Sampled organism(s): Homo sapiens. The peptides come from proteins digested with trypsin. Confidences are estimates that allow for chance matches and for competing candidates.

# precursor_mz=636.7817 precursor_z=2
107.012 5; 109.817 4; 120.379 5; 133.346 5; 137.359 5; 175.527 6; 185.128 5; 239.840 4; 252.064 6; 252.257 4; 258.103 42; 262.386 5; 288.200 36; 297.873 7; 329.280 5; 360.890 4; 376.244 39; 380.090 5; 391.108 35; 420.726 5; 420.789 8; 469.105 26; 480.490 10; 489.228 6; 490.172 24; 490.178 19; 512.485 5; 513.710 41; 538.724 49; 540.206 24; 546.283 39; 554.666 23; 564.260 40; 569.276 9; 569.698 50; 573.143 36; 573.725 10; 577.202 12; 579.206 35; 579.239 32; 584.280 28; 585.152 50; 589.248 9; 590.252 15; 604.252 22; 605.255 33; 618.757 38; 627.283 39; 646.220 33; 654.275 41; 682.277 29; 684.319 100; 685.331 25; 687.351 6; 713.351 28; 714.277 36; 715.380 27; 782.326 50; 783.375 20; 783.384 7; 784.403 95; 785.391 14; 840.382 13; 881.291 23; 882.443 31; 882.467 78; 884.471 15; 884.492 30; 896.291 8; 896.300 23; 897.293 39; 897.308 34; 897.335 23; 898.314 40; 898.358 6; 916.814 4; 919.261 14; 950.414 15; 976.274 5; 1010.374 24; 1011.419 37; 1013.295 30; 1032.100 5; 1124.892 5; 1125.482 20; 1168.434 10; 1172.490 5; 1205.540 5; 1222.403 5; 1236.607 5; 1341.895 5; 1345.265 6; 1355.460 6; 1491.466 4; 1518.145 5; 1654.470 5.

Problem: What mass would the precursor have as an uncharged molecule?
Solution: Mass (neutral) 1271.549 Da, computed as (m/z − 1.00728) × 2.

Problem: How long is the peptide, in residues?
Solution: 10 residues in total.

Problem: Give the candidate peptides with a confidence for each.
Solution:
1) FY(ph)VVTYTGDK 0.99

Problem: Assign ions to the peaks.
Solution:
391.108 → b2
490.172 → b3
589.248 → b4
684.319 → y6
783.384 → y7
882.467 → y8
1011.419 → b8
1125.482 → y9

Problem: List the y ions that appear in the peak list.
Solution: y6, y7, y8 and y9.

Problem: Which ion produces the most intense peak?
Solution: Identity of m/z 684.319: y6 - the last 6 residues (TYTGDK), charge 1+.